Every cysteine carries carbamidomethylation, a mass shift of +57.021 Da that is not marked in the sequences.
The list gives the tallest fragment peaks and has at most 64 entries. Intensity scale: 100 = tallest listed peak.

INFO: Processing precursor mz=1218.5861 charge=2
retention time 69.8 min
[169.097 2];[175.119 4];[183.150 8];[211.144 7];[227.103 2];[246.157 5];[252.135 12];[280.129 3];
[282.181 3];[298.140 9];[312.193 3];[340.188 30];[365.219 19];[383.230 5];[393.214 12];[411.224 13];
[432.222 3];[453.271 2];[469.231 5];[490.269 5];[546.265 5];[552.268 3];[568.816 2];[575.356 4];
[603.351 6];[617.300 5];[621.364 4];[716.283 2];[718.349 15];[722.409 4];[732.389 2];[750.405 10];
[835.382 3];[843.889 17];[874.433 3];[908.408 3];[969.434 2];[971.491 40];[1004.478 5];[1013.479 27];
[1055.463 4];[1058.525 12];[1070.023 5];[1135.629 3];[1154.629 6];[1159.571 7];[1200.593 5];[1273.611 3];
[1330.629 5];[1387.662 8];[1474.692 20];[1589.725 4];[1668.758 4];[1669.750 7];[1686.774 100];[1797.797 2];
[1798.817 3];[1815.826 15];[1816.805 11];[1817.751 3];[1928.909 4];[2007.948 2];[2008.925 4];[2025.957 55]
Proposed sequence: EPALPLEPDSGGNTSPGVTANGEAR
Match probability: 99%
Formula: C101H162N30O40
Cleavages seen: 21 of 24
Taxon: Homo sapiens
Observed mass: 2435.158 Da
Explained peaks:
175.119	y1+
246.157	y2+
432.222	y4+
546.265	y5+
617.300	y6+
718.349	y7+
874.433	y9+
971.491	y10+
1058.525	y11+
1159.571	y12+
1273.611	y13+
1330.629	y14+
1387.662	y15+
1474.692	y16+
1589.725	y17+
1686.774	y18+
843.889	y18++
1815.826	y19+
908.408	y19++
1928.909	y20+
2025.957	y21+
1013.479	y21++
1070.023	y22++
227.103	b2+
298.140	b3+
411.224	b4+
621.364	b6+
750.405	b7+
1668.758	y18-H2O+
1669.750	y18-NH3+
835.382	y18-NH3++
1797.797	y19-H2O+
2007.948	y21-H2O+
2008.925	y21-NH3+
1004.478	y21-H2O++
280.129	b3-H2O+
393.214	b4-H2O+
490.269	b5-H2O+
603.351	b6-H2O+
732.389	b7-H2O+
383.230	a4+
722.409	a7+
169.097	int(PA)
183.150	int(LP-CO)
211.144	int(LP)
282.181	int(PAL)
340.188	int(PLE)
453.271	int(LPLE)
552.268	int(PLEPD)

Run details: Species sampled: Homo sapiens. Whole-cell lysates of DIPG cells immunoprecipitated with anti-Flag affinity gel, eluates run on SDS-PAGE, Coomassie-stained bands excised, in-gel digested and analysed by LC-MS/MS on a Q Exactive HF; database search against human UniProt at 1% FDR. Sample conditions: material: anti-Flag immunoprecipitate from whole-cell lysate; extract: Flag affinity pull-down, SDS-PAGE gel bands. The digestion used trypsin. Instrument used: Q Exactive HF. Fragmentation used: HCD.